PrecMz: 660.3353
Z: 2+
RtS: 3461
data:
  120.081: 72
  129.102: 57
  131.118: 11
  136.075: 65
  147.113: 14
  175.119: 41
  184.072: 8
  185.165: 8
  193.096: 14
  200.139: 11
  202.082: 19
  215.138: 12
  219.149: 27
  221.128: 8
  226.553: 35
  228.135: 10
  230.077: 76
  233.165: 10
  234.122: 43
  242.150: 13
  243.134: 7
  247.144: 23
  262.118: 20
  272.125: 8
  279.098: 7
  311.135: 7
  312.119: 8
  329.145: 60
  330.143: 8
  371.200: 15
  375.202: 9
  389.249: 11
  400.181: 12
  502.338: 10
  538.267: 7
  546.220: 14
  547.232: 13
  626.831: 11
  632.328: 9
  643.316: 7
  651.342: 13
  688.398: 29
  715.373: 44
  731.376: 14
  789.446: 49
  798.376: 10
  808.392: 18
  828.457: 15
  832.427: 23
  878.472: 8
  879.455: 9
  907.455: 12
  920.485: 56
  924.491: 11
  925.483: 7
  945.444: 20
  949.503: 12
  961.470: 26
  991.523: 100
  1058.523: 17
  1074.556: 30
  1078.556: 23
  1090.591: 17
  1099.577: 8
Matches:
* NDVAMTGEITLR (prob. 99%)
Calculated monoisotopic mass: 1318.6551 Da
Error: +0.7 ppm
Bonds covered: 8 of 11
From protein: Lon protease (lon, H9UA14)
Species: Fervidobacterium pennivorans
Precursor neutral mass: 1318.656 Da
Residues whose order the peaks leave open: N1-D2, G7-E8, T10-L11
Annotation: 175.119 = y1+, 202.082 = a2+, 230.077 = b2+, 311.135 = b3-H2O+, 312.119 = b3-NH3+, 329.145 = b3+, 389.249 = y3+, 400.181 = b4+, 502.338 = y4+, 688.398 = y6+, 789.446 = y7+, 920.485 = y8+, 991.523 = y9+, 1090.591 = y10+

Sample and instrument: Source species: Fervidobacterium pennivorans DSM 9078. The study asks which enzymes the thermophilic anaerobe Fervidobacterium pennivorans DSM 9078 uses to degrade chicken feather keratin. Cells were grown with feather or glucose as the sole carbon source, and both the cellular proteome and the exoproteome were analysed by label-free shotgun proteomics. Sample conditions: strain: DSM 9078; genome: CP003260. Protease used: trypsin. Run on Orbitrap Exploris 480.